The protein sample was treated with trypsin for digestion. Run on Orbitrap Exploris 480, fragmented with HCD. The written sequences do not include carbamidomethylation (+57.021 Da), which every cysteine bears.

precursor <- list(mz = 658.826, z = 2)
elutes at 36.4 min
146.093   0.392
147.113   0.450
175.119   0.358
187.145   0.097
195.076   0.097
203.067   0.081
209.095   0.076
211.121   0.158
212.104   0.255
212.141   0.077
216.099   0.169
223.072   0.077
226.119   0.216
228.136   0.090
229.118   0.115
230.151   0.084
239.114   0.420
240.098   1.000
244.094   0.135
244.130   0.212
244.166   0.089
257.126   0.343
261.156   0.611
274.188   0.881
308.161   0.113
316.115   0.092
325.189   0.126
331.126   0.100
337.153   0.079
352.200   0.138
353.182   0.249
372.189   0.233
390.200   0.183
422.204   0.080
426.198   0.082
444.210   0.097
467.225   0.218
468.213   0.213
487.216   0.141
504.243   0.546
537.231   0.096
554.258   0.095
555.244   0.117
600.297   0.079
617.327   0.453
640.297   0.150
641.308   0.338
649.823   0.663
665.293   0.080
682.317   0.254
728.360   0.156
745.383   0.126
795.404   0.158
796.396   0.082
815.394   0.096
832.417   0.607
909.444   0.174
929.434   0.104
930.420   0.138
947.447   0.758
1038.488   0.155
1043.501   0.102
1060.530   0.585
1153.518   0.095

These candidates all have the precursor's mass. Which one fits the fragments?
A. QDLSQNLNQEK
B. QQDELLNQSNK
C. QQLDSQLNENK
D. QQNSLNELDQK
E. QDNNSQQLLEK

C = QQLDSQLNENK. Matching the b and y ions to the spectrum gives 4 for A, 4 for B, 10 for C, 4 for D and 2 for E.

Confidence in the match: 99%
Labelled peaks: 147.113 (y1); 203.067 (int. DS); 216.099 (int. SQ); 228.136 (int. LN); 229.118 (int. LD); 239.114 (b2-H2O); 240.098 (b2-NH3); 244.094 (int. NE); 244.130 (y2-NH3); 257.126 (b2); 261.156 (y2); 331.126 (int. DSQ); 352.200 (b3-H2O); 353.182 (b3-NH3); 372.189 (y3-H2O); 390.200 (y3); 444.210 (int. QLDS); 467.225 (b4-H2O); 468.213 (b4-NH3); 487.216 (y4-NH3); 504.243 (y4); 554.258 (b5-H2O); 555.244 (b5-NH3); 600.297 (y5-NH3); 617.327 (y5); 649.823 (prec-H2O^2+); 682.317 (b6-H2O); 728.360 (y6-NH3); 745.383 (y6); 795.404 (b7-H2O); 815.394 (y7-NH3); 832.417 (y7); 909.444 (b8-H2O); 929.434 (y8-H2O); 930.420 (y8-NH3); 947.447 (y8); 1038.488 (b9-H2O); 1043.501 (y9-NH3); 1060.530 (y9); 1153.518 (b10-NH3)